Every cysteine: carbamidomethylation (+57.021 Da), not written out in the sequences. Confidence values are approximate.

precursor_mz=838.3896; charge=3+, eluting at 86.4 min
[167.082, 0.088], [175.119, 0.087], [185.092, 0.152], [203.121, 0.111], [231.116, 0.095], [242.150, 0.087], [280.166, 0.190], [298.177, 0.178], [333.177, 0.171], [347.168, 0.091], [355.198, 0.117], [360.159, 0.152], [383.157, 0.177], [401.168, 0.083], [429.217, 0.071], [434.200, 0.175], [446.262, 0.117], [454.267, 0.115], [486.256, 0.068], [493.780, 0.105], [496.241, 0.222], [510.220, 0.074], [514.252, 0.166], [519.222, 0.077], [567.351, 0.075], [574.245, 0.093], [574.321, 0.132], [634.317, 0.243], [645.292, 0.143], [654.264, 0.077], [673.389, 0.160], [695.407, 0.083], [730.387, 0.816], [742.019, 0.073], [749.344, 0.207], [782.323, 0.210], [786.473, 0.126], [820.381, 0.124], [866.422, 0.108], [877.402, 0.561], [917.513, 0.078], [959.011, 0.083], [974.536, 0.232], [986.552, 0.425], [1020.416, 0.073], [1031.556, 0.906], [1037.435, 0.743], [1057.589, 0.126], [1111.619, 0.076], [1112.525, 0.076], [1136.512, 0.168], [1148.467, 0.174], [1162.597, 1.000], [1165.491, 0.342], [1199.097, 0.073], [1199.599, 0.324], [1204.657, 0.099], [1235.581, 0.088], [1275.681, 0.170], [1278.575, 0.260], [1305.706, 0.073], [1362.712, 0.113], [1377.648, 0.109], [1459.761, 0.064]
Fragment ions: y9 = 877.402, y11 = 1165.491, y12 = 1278.575, y6 = 634.317, b6 = 782.323, y7 = 749.344, y4 = 434.200, y11-NH3 = 1148.467, b10 = 1136.512, b3 = 360.159, y8 = 820.381, internal-PSAV = 355.198, internal-PSAVV = 454.267, a2 = 203.121, y13 = 1377.648, y17^2+ = 866.422, b2 = 231.116, y11-H2O^2+ = 574.245, y3 = 347.168, b11 = 1235.581, y1 = 175.119, y10^2+ = 519.222, b5 = 654.264, internal-PSAVVL = 567.351, y10-H2O^2+ = 510.220, b9-NH3 = 1020.416
Best match: VMEMYQPSAVVLQCGADSLSGDR, probability 0.99
Modifications: only the fixed ones; Calculated monoisotopic mass: 2512.1396 Da; Intensity explained: 33%; Backbone bonds with an ion: 15 of 22; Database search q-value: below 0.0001; Residues the ladder does not order: V1-M2, M4-Y5, P7-V10, S18-L19, G21-D22
Likely also present: TDPSIMGGMIVQIGEK (2+), giving y3 = 333.177, b4 = 401.168, y4 = 446.262, b5 = 514.252, y5 = 574.321, b6 = 645.292, y6 = 673.389, y7 = 786.473, y8 = 917.513, y9 = 974.536, y10 = 1031.556, y11 = 1162.597, y12 = 1275.681, y13 = 1362.712, y14 = 1459.761

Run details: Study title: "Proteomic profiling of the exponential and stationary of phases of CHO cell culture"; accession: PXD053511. Taxonomy: Cricetulus griseus. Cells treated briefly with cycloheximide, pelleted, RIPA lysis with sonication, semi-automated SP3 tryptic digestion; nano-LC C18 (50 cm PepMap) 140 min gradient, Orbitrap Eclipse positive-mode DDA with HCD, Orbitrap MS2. Experimental condition: strain: CHO-K1GS (non-antibody producing); material: cell pellet; medium: CD FortiCHO with 4 mM L-glutamine; treatment: cycloheximide before harvest; dose: 100 µg/ml for 5 min; time: 96 h (exponential phase). The proteins had been digested by trypsin. Setup: Orbitrap Eclipse, HCD.